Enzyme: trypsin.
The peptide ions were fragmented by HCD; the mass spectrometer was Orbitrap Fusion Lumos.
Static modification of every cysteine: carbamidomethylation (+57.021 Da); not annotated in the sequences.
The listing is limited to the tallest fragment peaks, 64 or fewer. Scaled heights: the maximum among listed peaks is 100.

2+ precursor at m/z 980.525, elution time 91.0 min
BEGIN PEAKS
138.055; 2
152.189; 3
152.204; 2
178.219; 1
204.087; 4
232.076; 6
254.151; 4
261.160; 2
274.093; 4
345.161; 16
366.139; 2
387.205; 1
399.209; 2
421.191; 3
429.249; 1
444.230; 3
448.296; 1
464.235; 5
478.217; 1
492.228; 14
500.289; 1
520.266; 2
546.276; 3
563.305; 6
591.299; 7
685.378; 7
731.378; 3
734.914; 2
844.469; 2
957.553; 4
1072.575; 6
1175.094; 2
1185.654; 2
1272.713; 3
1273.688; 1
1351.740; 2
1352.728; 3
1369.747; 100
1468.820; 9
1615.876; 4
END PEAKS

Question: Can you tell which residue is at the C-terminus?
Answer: Arginine (R)

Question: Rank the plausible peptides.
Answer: ACLFVPSIDLLNQNSLR
P(correct): 0.99
Close rivals: n/a

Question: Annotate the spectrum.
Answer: 731.378 = y6, 844.469 = y7, 957.553 = y8, 1072.575 = y9, 1185.654 = y10, 1272.713 = y11, 1369.747 = y12, 685.378 = y12 2+, 1468.820 = y13, 734.914 = y13 2+, 1615.876 = y14, 232.076 = b2, 345.161 = b3, 492.228 = b4, 591.299 = b5, 1351.740 = y12-H2O, 1352.728 = y12-NH3, 464.235 = a4, 563.305 = a5, 261.160 = int LF, 421.191 = int CLF

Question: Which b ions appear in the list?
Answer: b2, b3, b4 and b5.

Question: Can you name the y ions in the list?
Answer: y6, y7, y8, y9, y10, y11, y12, y13 and y14.

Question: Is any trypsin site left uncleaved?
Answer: No missed cleavages.